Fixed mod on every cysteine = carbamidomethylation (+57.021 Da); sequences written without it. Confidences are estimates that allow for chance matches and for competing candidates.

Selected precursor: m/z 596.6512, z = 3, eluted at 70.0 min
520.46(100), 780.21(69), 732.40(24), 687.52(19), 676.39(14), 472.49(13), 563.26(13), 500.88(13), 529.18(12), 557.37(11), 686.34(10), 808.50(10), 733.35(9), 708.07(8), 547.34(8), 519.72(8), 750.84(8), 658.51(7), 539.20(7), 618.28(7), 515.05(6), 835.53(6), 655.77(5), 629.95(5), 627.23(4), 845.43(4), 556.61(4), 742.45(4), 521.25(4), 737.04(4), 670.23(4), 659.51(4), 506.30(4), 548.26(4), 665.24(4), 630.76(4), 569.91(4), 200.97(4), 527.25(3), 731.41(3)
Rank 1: [Acetyl]-MDKLREKINAARAET (99%)
Modified residues: acetylation on the N-terminus
Chemical formula: C74H130N24O25S
Matched intensity: 24%
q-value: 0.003
Taxon: Schizosaccharomyces pombe
Measured neutral mass: 1786.932 Da
Order not fixed by the main ion series: M1-D2, K3-L4, R5-K7, A11-T15
Peak labels:
- b7 2+, 472.49
- y13 3+, 500.88
- b8 2+ or y5-H2O, 529.18
- y5, 547.34
- y5 13C, 548.26
- y6, 618.28
- y11 2+, 629.95
- b5 or y12 2+, 686.34
- y7, 732.40
- y7 13C, 733.35
- y8, 845.43

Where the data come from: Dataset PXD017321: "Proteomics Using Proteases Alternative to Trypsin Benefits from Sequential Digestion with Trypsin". The sample was obtained from Schizosaccharomyces pombe OY26. The sample: strain: oy26; material: whole cell lysate; extract: in-gel digest with AspN. The sample was digested using Asp-N. Which instrument and fragmentation? LTQ Orbitrap Elite and CID. The fragment scans are low resolution (about ±0.5 m/z).